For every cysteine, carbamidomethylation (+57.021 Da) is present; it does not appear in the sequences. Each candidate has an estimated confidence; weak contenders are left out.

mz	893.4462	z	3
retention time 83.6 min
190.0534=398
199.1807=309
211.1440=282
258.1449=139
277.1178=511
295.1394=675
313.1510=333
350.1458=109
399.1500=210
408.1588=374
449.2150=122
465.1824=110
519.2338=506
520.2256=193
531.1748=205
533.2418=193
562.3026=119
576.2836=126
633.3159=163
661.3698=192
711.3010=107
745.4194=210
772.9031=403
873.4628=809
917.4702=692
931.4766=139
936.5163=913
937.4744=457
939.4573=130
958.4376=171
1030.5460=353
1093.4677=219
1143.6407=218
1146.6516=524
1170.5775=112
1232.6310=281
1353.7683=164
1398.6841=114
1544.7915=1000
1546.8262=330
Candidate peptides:
- GMFEMLIPSQPGDEPLPHDVLVEK	weak, 60%
Measured neutral mass: 2677.317 Da
Ion assignments:
1544.7915 y14
936.5163 y8
295.1394 int(PSQ-H2O)
1146.6516 y10
772.9031 y14++
408.1588 int(MFE)
313.1510 int(PSQ)
399.1500 int(PGDE)
661.3698 int(PHDVLV)
258.1449 y2-H2O
449.2150 int(PHDV)
562.3026 int(PHDVL)
465.1824 b4
350.1458 int(PHD)

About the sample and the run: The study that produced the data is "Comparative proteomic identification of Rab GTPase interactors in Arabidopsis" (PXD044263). Species: Arabidopsis thaliana. Experimental condition: strain: Col-0; material: roots; treatment: naphthyl acetic acid; dose: 5 µM; time: 3 days after treatment (17 days growth); medium: 0.3x Murashige and Skoog, 1% sucrose, liquid; extract: anti-GFP co-immunoprecipitation of crosslinked microsomes. Proteolysis was carried out with trypsin. Source instrument: Q Exactive.